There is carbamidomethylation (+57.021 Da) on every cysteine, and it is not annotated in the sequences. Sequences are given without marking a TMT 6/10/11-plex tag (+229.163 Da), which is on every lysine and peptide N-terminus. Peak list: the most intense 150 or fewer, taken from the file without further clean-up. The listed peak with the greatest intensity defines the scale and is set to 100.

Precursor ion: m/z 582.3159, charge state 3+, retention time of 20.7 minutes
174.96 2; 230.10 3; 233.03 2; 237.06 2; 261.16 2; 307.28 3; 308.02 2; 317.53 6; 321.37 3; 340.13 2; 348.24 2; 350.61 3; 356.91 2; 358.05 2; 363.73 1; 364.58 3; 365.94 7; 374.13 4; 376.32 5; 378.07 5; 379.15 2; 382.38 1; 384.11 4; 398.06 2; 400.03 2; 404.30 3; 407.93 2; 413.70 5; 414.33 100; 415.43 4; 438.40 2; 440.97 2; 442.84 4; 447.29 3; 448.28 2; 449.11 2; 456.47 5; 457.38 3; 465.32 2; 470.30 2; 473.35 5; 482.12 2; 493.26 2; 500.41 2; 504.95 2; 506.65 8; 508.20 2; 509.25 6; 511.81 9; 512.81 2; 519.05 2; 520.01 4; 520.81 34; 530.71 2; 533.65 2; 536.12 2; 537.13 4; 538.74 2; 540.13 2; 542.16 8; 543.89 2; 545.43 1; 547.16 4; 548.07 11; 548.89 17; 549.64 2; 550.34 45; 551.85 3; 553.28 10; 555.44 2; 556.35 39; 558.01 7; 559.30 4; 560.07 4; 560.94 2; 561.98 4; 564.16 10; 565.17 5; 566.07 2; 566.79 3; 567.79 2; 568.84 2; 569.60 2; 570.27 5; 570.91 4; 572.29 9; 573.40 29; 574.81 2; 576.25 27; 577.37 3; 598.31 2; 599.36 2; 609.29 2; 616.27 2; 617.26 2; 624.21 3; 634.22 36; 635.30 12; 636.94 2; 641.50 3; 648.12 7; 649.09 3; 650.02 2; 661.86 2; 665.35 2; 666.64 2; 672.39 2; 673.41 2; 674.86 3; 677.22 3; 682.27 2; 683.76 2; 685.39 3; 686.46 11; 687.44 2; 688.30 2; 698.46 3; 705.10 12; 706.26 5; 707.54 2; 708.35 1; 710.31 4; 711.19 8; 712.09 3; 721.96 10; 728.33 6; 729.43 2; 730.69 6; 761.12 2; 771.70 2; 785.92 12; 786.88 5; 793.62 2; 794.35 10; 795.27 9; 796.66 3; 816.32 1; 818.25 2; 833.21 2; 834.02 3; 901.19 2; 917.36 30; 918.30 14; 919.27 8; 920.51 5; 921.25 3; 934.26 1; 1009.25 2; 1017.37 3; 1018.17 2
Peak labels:
y3 374.13
b2 473.35
b8-H2O++ 511.81
b8++ 520.81
b9++ 556.35
b3 570.27
y5 634.22
y5 isotope 635.30
b4 641.50
b11++ 686.46
y6 705.10
y6 isotope 706.26
b12++ 721.96
b5 728.33
b5 isotope 729.43
b13++ 785.92
Proposed sequence: RSPASPSQAPYAQR (99%)
Modified residues: only the fixed ones
Calculated mass: 1743.9219 Da
Precursor error: +2.3 ppm
Matched intensity: 23%
Bond coverage: 9 of 13
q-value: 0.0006
Order not shown by the fragments: R1-S2, P6-Q8, P10-Y11

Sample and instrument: Species listed for the study: Homo sapiens and Mus musculus. Sample details: material: hippocampus; tmt channels: Ubqln2 knockout and wild type littermates mixed; method: TMT10-plex SPS-MS3, Orbitrap Fusion; fraction: 11. The peptides result from digestion with trypsin. Ions fragmented via CID. The fragment scans are low resolution (about ±0.5 m/z).